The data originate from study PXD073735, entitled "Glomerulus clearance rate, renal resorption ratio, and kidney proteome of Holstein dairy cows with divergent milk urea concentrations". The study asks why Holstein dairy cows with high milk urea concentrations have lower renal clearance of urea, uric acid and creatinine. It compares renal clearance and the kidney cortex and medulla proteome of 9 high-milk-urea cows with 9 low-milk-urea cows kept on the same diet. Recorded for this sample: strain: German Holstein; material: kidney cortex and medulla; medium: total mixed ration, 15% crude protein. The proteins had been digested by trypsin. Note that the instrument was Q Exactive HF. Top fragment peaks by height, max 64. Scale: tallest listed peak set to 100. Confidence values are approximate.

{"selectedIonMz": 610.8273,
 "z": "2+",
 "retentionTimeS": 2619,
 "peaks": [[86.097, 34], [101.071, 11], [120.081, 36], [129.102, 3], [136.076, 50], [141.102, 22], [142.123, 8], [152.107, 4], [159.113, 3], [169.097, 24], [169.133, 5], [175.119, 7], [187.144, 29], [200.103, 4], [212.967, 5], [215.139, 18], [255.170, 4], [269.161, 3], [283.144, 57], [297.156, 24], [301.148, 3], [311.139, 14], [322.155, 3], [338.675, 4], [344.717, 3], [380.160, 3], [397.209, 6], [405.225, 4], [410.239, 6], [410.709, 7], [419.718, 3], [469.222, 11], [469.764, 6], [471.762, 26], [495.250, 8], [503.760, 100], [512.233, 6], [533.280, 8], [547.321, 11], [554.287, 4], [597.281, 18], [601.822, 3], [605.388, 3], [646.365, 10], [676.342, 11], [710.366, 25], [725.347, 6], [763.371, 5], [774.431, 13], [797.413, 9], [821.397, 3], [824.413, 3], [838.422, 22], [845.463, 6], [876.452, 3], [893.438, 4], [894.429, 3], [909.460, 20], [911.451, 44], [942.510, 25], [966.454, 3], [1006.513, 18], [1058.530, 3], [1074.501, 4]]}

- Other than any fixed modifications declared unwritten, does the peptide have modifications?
  Reportable modification: yes; oxidation on M9.

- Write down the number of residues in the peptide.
  Peptide length = 10 residues.

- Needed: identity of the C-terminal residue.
  R, that is, arginine.

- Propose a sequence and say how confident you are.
  LTPAQLQFM[+15.9949]R
ID confidence: almost certain

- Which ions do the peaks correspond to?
  imm. L/I (86.097); imm. Q (101.071); imm. F (120.081); int. PA-CO (141.102); int. PA (169.097); y1 (175.119); a2 (187.144); int. AQ (200.103); b2 (215.139); int. PAQ (297.156); y2 (322.155); y3-CH4SO (405.225); int. PAQL (410.239); y6^2 (419.718); y3 (469.222); y8-CH4SO^2 (471.762); y8-NH3^2 (495.250); y8^2 (503.760); y4-CH4SO (533.280); y9^2 (554.287); y4 (597.281); precursor-H2O^2 (601.822); y5-CH4SO (646.365); y5 (710.366); y6-CH4SO (774.431); y6-NH3 (821.397); y6 (838.422); y7-CH4SO (845.463); y7 (909.460); y8-CH4SO (942.510); y8 (1006.513)
Likely interfering peptide: FYSVNVDYSK [z=2] - b2 (311.139); y3 (397.209); y4 (512.233); y6 (725.347); y7 (824.413); y8 (911.451)